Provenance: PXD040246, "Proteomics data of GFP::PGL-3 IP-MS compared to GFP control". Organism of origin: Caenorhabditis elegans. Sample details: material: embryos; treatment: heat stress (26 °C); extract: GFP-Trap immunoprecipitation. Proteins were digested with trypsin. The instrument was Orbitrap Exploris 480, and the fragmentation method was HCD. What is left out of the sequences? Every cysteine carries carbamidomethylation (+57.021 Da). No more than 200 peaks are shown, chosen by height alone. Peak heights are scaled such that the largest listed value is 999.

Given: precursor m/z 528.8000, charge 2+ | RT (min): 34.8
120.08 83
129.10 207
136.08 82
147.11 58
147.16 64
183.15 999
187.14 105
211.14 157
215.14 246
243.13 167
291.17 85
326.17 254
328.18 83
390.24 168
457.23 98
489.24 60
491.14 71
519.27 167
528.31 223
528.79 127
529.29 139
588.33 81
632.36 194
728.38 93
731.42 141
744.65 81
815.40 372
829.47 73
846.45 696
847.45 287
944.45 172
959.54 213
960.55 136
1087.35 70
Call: PIDVIEVGSK
Match confidence: 99%
Alternatives: none close
Formula: C47H81N11O16
Monoisotopic mass: 1055.5863 Da
Organism: Caenorhabditis elegans
Measured neutral mass: 1055.585 Da
Stretches of unproven order: G8-S9
Interpreted peaks: [(129.10, "y_1-H2O"), (147.11, "y_1"), (183.15, "a_2"), (211.14, "b_2"), (215.14, "int IE-CO"), (243.13, "int IE"), (291.17, "y_3"), (326.17, "b_3"), (328.18, "int IDV"), (390.24, "y_4"), (457.23, "int DVIE"), (519.27, "y_5"), (632.36, "y_6"), (731.42, "y_7"), (846.45, "y_8"), (847.45, "y_8 M+1"), (959.54, "y_9"), (960.55, "y_9 M+1")]